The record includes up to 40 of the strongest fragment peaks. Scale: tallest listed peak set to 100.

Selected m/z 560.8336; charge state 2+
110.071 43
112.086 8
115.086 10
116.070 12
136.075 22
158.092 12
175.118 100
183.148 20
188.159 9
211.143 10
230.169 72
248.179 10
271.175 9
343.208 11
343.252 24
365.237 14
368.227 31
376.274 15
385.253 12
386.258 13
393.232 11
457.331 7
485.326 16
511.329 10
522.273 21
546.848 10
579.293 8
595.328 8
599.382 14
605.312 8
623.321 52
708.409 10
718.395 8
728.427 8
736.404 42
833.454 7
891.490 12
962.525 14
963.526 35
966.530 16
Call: (+229.16)-YETLPIR (0.99)
Mods: a TMT 6/10/11-plex tag on the N-terminus
Elemental formula: C49[13C]4H86N11[15N]O14
Mass error: +3.2 ppm
Share of listed intensity explained: 65%
From protein: Uncharacterized protein (CHLRE_11g467561v5, A8JF23)
Residues: 53-59
Taxon: Chlamydomonas reinhardtii
Precursor neutral mass: 1119.653 Da
Peaks accounted for: 112.086 [imm R-NH3]; 136.075 [imm Y]; 158.092 [y1-NH3]; 175.118 [y1]; 183.148 [internal LP-CO]; 211.143 [internal LP]; 230.169 [tag ion]; 271.175 [y2-NH3]; 365.237 [a1]; 368.227 [y3-NH3]; 385.253 [y3]; 393.232 [b1]; 522.273 [b2]; 595.328 [a3]; 599.382 [y5]; 605.312 [b3-H2O]; 623.321 [b3]; 708.409 [a4]; 718.395 [b4-H2O]; 728.427 [y6]; 736.404 [b4]; 833.454 [b5]

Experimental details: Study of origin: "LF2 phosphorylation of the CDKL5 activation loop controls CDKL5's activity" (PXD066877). The sample was prepared from Chlamydomonas reinhardtii. Sample details: method: TMT 6-plex, Q Exactive Plus. The proteins were cleaved with trypsin. Tandem mass spectra were obtained by HCD.